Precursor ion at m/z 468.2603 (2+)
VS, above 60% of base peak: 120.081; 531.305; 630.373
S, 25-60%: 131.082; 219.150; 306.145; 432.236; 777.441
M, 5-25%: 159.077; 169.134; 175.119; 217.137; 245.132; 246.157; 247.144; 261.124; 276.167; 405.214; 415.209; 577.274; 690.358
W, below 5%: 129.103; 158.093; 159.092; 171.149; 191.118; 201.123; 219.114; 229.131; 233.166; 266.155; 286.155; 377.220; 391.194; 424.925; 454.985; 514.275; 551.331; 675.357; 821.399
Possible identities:
- SAFVVWAR, 0.99
Mass error: +3.8 ppm
Intensity explained: 83%
Protein match: Exocyst complex component 8 (EXOC8, Q8IYI6)
Protein positions: 487-494
Protein's organism: Homo sapiens
Neutral mass: 934.506 Da
Assigned peaks:
mz,ion
120.08,immonium F
131.08,a2
158.09,y1-NH3
159.08,b2
159.09,immonium W
175.12,y1
191.12,int AF-CO
219.11,int AF
219.15,int FV-CO
229.13,y2-NH3
246.16,y2
247.14,int FV
266.16,y4++
286.16,int VW
306.15,b3
377.22,a4
405.21,b4
415.21,y3-NH3
432.24,y3
514.28,y4-NH3
531.31,y4
630.37,y5
690.36,b6
777.44,y6

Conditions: In terms of species, the sample is from Homo sapiens. MS2 fragmentation method: HCD.